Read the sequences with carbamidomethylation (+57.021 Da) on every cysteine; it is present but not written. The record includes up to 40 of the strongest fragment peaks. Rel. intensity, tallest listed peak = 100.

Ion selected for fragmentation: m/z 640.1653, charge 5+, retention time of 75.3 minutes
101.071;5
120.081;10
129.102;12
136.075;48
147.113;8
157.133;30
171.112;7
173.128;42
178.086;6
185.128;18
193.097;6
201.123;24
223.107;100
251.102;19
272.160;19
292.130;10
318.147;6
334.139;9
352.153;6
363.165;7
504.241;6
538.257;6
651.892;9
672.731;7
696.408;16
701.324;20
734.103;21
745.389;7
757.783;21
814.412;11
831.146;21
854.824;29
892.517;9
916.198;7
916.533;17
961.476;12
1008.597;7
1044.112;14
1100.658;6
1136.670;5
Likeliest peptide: SYTVAIAGYALAQMGRLKGPLLNKFLTTAK
Confidence: very likely
Chemical formula: C147H242N38O39S
Backbone bonds with an ion: 12 of 29
Taxon: Homo sapiens
Assignments:
223.107: a(2)
136.075: imm. Y
157.133: internal-AI-CO
854.824: y(24) 3+
201.123: y(2)-NH3
757.783: y(21) 3+
734.103: y(20) 3+
831.146: y(23) 3+
272.160: internal-TVA
251.102: b(2)
185.128: internal-AI
916.533: y(26) 3+ isotope
696.408: y(19) 3+
1044.112: y(19) 2+
129.102: y(1)-H2O
120.081: imm. F
292.130: internal-AGY
334.139: b(3)-H2O
892.517: y(25) 3+
651.892: y(12) 2+
147.113: y(1)
1008.597: y(18) 2+
916.198: y(26) 3+
171.112: internal-VA
363.165: internal-AGYA
745.389: b(8)-H2O
672.731: y(18) 3+
352.153: b(3)
1100.658: y(20) 2+
504.241: b(5)-H2O
101.071: imm. Q

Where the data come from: Sample: Homo sapiens. The proteins had been digested by trypsin. Acquired with HCD fragmentation.